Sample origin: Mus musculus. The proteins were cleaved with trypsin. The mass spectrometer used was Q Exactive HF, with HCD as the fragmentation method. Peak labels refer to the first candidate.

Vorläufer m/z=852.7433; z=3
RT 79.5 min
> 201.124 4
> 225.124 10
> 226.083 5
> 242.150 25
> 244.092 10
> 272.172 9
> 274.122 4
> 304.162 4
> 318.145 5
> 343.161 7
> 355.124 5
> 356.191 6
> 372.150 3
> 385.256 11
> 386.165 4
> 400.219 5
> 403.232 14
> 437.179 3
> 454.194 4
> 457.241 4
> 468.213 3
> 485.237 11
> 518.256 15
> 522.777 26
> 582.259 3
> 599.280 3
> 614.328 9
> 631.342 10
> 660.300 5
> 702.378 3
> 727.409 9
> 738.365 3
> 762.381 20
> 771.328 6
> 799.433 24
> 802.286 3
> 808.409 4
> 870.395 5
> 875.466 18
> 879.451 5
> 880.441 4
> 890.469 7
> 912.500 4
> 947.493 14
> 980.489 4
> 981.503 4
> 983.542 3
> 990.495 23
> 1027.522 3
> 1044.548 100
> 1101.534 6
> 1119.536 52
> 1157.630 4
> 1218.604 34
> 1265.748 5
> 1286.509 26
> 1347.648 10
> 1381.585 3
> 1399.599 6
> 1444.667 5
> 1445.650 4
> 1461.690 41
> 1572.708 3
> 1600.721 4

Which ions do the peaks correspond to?
272.172 -> y2 +PR, 385.256 -> y3 +I, 614.328 -> y5 +ND, 727.409 -> y6 +L, 890.469 -> y7 +Y, 947.493 -> y8 +G, 1044.548 -> y9 +P, 522.777 -> y9 2+, 1157.630 -> y10 +L, 386.165 -> b5, 485.237 -> b6 +V, 599.280 -> b7 +N, 771.328 -> b9 +GD, 870.395 -> b10 +V, 1286.509 -> b14, 1399.599 -> b15 +L, 1027.522 -> y9-NH3, 1381.585 -> b15-H2O, 457.241 -> a6, 318.145 -> int(PGY), 343.161 -> int(EVN), 660.300 -> int(PGYLND)

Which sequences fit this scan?
1) AGAGEVNGDVGDEDLLPGYLNDIPR [very high]

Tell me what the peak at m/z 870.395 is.
m/z 870.395 is due to b10, that is, the first 10 residues (AGAGEVNGDV), charge 1+.

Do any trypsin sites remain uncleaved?
The peptide contains none.